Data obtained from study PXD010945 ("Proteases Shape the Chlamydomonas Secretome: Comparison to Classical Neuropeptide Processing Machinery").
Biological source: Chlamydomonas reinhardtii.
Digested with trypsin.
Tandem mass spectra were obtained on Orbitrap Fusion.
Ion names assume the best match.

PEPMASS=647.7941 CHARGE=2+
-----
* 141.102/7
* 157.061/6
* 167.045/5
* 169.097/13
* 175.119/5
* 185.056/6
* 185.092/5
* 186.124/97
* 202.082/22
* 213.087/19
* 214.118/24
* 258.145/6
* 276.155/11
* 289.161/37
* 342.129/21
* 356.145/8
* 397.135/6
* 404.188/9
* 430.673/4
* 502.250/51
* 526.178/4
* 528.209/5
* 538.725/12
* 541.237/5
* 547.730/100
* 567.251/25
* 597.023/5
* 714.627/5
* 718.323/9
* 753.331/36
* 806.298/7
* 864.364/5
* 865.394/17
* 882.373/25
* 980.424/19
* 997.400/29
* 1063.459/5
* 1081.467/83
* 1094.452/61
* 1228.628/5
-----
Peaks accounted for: 186.124 a2; 1081.467 y9; 502.250 y4; 214.118 b2; 342.129 internal DPE; 980.424 y8; 865.394 y7; 276.155 y2; 718.323 y6; 356.145 internal PEE; 258.145 y2-H2O; 541.237 y9 2+; 1063.459 y9-H2O
Match: NVTDFTDPEEK [0.99]
Modifications: none
Mass error: +0.9 ppm
Matched intensity: 43%
Cleavages seen: 6 of 10
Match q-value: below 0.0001
Source protein: Uncharacterized protein (CHLRE_13g602450v5, A0A2K3D196)
Protein's organism: Chlamydomonas reinhardtii
Neutral mass: 1293.574 Da